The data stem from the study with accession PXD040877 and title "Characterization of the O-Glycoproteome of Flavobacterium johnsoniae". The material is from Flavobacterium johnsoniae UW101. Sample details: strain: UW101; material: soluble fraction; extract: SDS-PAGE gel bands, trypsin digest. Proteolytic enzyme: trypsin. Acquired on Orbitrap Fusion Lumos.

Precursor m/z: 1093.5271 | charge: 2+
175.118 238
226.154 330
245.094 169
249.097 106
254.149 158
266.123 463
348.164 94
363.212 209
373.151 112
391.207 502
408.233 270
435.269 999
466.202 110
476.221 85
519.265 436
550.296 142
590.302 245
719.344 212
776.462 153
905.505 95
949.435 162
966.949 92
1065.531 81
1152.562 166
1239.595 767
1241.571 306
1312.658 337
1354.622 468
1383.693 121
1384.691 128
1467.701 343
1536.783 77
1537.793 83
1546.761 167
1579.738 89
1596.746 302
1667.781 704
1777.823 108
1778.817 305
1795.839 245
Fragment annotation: y1 = 175.118 | y3 = 435.269 | y4 = 550.296 | y6 = 776.462 | y7 = 905.505 | y8 = 1065.531 | y9 = 1152.562 | y10 = 1239.595 | y11 = 1354.622 | y12 = 1467.701 | y13 = 1596.746 | y14 = 1667.781 | y15 = 1795.839 | y16++ = 966.949 | b2 = 254.149 | b3 = 391.207 | b4 = 519.265 | b5 = 590.302 | b6 = 719.344 | y13-NH3 = 1579.738 | y15-H2O = 1777.823 | y15-NH3 = 1778.817 | a2 = 226.154 | a3 = 363.212 | HQ internal = 266.123 | HQAE internal = 466.202
Candidate sequences:
* (+26)-NIHQAEIDSSC(cam)ELIDFLR	90%
PTMs: an acetaldehyde adduct on the N-terminus and carbamidomethylation on C11 | Mass error: -3.5 ppm | Matched intensity: 78% | Bonds covered: 14 of 17 | Source protein: L-glutamate gamma-semialdehyde dehydrogenase (Fjoh_1753, A5FJ30) | Location: 133-150 | Organism: Flavobacterium johnsoniae | Residues the ladder does not order: N1-I2, F16-L17